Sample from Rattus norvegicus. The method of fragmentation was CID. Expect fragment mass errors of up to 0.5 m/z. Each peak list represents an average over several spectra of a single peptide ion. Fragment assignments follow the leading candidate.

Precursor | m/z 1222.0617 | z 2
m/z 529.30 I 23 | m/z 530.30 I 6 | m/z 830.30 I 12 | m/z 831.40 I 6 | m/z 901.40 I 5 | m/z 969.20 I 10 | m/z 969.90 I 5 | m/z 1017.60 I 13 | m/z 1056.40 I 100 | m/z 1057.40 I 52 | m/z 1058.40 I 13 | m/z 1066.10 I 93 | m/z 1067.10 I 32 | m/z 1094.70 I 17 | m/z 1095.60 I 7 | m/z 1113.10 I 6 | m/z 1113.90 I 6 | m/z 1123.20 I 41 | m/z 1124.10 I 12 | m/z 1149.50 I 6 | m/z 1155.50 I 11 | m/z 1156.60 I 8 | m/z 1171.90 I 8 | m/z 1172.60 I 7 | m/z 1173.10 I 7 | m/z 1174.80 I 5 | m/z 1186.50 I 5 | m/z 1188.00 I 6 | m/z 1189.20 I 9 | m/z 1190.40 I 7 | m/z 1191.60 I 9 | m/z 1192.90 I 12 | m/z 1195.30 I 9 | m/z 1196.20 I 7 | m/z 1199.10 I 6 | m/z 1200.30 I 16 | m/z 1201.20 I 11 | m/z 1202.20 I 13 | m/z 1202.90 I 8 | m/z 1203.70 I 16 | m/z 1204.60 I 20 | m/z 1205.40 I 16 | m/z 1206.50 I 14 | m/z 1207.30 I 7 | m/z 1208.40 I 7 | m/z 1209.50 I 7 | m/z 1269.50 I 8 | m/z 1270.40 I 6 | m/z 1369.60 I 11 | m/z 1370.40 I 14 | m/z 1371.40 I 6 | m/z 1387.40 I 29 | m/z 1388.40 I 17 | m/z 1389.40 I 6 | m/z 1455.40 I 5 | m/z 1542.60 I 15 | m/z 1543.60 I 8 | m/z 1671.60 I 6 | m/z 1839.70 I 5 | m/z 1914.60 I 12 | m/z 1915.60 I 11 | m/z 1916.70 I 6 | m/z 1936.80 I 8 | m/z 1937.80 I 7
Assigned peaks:
529.30  y5
830.30  y8 +GED
1056.40  y10 +PE
1155.50  y11 +V
1269.50  y12 +N
1455.40  y13 +W
1542.60  y14 +S
1671.60  y15 +E
1839.70  y17 +PA
1936.80  y18 +P
969.20  y18^2
1017.60  y19^2 +P
1066.10  y20^2 +P
1094.70  y21^2 +G
1123.20  y22^2 +G
1171.90  y23^2 +P
901.40  b10
1387.40  b14
1914.60  b19
1113.90  y22-18^2
1369.60  b14-18
530.30  y5 M+1
831.40  y8 M+1
1057.40  y10 M+1
1156.60  y11 M+1
1388.40  b14 M+1
1543.60  y14 M+1
1915.60  b19 M+1
1937.80  y18 M+1
Hits: {"TPGGPPPPAESWNVPEGEDGAPER": "99%"}
PTMs: none | Molecular formula: C106H155N29O38 | Calculated mass: 2442.1088 Da | Organism: Rattus norvegicus